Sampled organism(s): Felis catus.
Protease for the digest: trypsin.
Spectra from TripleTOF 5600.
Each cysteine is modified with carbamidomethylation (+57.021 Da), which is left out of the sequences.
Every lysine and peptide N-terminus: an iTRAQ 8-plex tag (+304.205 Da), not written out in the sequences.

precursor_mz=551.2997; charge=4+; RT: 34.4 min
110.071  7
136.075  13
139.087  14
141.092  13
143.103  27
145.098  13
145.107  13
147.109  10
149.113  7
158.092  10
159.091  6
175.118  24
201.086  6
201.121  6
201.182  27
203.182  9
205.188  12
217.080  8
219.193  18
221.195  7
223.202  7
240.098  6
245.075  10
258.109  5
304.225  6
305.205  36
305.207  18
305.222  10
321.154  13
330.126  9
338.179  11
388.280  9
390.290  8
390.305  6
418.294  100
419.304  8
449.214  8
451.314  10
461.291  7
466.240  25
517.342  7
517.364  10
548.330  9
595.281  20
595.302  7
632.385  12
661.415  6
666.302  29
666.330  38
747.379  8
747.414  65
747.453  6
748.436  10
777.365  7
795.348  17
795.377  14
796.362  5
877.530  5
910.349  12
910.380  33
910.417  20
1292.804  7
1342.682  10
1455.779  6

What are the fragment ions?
{"immonium Y": 136.08, "y1-NH3": 158.09, "y1": 175.12, "EA internal": 201.09, "DE-CO internal": 217.08, "EQ-H2O internal": 240.10, "DE internal": 245.08, "EQ internal": 258.11, "y2-NH3": 321.15, "VDD internal": 330.13, "y2": 338.18, "a1": 390.31, "b1": 418.29, "y3-NH3": 449.21, "y3": 466.24, "b2": 517.36, "KD internal": 548.33, "y4": 595.28, "b3": 632.39, "DLK internal": 661.42, "y5": 666.33, "b4": 747.41, "y6-H2O": 777.37, "y6": 795.38, "y7": 910.38, "b6": 1292.80, "y8": 1342.68, "y9": 1455.78}

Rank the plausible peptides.
1. IVDDLKDEAEQYR	confident

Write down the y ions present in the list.
y1, y2, y3, y4, y5, y6, y7, y8 and y9.

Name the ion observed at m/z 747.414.
You are looking at b4 at m/z 747.414, which corresponds to the first 4 residues (IVDD), charge 1+.

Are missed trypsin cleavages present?
No cut occurred after K6, so the count is 1.

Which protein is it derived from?
Splicing factor 3b subunit 1 (SF3B1, A0ABI7YAB4), residues 867 to 879.